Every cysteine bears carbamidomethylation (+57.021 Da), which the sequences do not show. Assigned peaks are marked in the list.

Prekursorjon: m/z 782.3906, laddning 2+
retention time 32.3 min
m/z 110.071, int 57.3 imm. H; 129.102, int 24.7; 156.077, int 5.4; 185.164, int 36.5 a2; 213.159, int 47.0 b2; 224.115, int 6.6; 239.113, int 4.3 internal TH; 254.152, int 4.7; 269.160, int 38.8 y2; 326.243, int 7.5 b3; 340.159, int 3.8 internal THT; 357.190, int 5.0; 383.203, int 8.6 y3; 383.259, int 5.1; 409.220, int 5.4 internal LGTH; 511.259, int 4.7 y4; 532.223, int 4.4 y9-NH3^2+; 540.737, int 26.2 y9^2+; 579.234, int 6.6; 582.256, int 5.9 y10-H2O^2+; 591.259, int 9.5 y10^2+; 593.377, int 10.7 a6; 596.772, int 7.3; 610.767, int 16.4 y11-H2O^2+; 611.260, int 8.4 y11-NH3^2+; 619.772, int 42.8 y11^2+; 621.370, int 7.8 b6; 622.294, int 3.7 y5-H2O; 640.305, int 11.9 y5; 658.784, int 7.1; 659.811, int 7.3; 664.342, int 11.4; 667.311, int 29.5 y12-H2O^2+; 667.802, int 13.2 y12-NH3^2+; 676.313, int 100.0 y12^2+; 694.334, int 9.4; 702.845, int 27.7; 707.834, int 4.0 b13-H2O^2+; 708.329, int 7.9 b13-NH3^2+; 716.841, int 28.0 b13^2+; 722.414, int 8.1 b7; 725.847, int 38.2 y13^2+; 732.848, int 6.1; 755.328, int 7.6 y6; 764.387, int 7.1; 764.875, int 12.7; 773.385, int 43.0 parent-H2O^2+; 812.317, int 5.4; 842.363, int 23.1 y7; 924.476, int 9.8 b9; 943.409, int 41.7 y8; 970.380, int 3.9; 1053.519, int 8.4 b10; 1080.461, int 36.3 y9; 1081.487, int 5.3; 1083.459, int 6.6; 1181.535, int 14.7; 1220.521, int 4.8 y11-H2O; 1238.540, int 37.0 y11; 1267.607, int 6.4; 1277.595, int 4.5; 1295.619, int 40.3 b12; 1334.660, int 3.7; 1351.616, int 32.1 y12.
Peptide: LVLGTHTSDEQNHL, confident
Modifications: none
Elemental formula: C66H106N20O24
Monoisotopic mass: 1562.7689 Da
Mass error: -1.4 ppm
Explained intensity: 81%
Cleavages seen: 13 of 13
Residues the ladder does not order: none

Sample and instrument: This one is from Homo sapiens. The data were collected using HCD fragmentation.